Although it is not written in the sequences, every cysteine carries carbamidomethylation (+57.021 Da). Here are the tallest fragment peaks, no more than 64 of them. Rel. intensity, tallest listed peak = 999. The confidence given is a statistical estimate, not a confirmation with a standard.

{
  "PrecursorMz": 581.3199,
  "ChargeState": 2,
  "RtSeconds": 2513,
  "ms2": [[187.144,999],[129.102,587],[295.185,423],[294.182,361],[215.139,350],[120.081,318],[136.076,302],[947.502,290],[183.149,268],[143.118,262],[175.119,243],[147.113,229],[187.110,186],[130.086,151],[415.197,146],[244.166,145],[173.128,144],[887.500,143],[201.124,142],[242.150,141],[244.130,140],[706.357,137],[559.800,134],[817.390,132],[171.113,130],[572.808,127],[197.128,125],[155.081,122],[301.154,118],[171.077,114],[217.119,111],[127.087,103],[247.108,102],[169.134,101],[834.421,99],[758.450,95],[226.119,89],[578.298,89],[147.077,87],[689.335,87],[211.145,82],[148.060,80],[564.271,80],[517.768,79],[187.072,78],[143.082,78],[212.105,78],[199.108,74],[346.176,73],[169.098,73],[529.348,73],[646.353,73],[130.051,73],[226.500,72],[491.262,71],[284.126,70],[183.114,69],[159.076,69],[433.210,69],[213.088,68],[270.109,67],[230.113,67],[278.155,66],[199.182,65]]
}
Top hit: TILQQSNVMK (99%)
Modifications: none
Chemical formula: C49H88N14O16S
Precursor error: +2.5 ppm
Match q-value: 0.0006
Neutral mass: 1160.625 Da
Order taken from the database: T1-I2, N7-V8
Marked peaks: [(187.144, "a2"), (129.102, "y1-H2O"), (215.139, "b2"), (947.502, "y8"), (147.113, "y1"), (130.086, "y1-NH3"), (706.357, "y6"), (817.390, "y7-NH3"), (572.808, "parent-NH3++"), (197.128, "b2-H2O"), (301.154, "int SNV"), (834.421, "y7"), (578.298, "y5"), (689.335, "y6-NH3"), (491.262, "y4"), (278.155, "y2")]

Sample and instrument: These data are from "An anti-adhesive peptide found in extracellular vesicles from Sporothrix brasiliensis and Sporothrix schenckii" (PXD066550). Sampled organism(s): Sporothrix sp. Cleaved with trypsin. Acquisition details: instrument Orbitrap Exploris 480, fragmentation HCD.